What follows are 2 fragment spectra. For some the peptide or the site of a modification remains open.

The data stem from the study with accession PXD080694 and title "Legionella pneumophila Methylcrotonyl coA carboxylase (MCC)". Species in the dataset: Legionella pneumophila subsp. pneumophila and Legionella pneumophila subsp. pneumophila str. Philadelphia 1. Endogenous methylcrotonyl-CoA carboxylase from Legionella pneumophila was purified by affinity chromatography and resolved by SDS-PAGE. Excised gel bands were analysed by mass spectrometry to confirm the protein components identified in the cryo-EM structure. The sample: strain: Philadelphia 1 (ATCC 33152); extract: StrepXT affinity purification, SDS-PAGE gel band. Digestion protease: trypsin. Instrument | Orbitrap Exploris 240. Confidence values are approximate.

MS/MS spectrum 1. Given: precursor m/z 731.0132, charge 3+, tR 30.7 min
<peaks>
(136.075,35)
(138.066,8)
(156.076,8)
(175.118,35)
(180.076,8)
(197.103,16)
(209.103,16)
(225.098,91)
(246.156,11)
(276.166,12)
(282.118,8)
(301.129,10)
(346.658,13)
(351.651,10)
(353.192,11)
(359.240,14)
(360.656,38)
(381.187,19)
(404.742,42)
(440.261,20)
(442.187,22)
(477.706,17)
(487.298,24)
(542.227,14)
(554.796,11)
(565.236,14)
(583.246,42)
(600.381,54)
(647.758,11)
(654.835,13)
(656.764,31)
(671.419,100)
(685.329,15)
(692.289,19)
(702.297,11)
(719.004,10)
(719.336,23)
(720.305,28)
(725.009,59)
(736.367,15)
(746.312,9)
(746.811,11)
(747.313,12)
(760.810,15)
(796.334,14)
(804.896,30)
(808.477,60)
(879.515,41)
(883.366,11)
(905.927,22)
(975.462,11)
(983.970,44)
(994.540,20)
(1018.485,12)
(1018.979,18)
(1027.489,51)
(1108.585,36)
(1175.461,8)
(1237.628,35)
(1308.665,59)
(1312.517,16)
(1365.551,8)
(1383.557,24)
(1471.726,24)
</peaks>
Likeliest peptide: HSGVSDHYAENDAHALQLAR
Match confidence: likely
Observed mass: 2190.018 Da
Explained peaks: immonium Y (136.075), y1+ (175.118), a2+ (197.103), AH internal (209.103), b2+ (225.098), y2+ (246.156), b3+ (282.118), HY internal (301.129), b7-H2O++ (351.651), a4+ (353.192), y3+ (359.240), b7++ (360.656), b4+ (381.187), y7++ (404.742), y8++ (440.261), b8++ (442.187), b9++ (477.706), y4+ (487.298), b10++ (542.227), y10++ (554.796), b6-H2O+ (565.236), b6+ (583.246), y5+ (600.381), b12-H2O++ (647.758), y12++ (654.835), b12++ (656.764), y6+ (671.419), y19+++ (685.329), b7-H2O+ (702.297), b7+ (720.305), precursor-H2O+++ (725.009), y13++ (736.367), b14++ (760.810), b15++ (796.334), y14++ (804.896), y7+ (808.477), y8+ (879.515), b8+ (883.366), y16++ (905.927), y18-NH3++ (975.462), y18++ (983.970), y9+ (994.540), y19-H2O++ (1018.485), y19-NH3++ (1018.979), y19++ (1027.489), y10+ (1108.585), y11+ (1237.628), y12+ (1308.665), b12+ (1312.517), b13-H2O+ (1365.551), b13+ (1383.557), y13+ (1471.726)

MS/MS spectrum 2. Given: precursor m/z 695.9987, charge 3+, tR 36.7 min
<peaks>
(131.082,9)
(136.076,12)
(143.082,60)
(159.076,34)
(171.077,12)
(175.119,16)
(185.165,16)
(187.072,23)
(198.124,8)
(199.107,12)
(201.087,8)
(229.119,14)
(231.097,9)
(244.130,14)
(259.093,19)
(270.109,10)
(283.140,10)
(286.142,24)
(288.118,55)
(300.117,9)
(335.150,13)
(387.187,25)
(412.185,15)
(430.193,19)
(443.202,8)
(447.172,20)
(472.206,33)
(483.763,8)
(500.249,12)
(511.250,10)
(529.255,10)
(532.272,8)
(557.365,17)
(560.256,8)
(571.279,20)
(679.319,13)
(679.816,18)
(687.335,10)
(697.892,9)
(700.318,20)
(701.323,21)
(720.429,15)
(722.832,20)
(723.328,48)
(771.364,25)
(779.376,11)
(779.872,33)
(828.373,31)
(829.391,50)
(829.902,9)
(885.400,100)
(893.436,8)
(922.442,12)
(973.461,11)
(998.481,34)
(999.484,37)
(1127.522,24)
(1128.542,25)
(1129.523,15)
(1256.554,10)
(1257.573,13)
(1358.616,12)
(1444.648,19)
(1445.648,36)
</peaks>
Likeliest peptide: AATGEVISTEELGGAEVHC(cam)R
Match confidence: likely
Observed mass: 2084.974 Da
Explained peaks: TG-CO internal (131.082), b2+ (143.082), TG internal (159.076), y1+ (175.119), GE internal (187.072), AE internal (201.087), EV internal (229.119), TE internal (231.097), b3+ (244.130), EE internal (259.093), TGE-H2O internal (270.109), b4-H2O+ (283.140), y4++ (286.142), TGE internal (288.118), y2+ (335.150), TGEV internal (387.187), b5-H2O+ (412.185), b5+ (430.193), y8++ (443.202), STEE internal (447.172), y3+ (472.206), b6-H2O+ (511.250), b6+ (529.255), y4+ (571.279), y12++ (679.319), y12++ isotope (679.816), y5+ (700.318), y13++ (722.832), y6+ (771.364), y14++ (779.376), y7+ (828.373), y8+ (885.400), y16++ (893.436), y9+ (998.481), y19-NH3++ (999.484), y10+ (1127.522), y11+ (1256.554), y13+ (1444.648)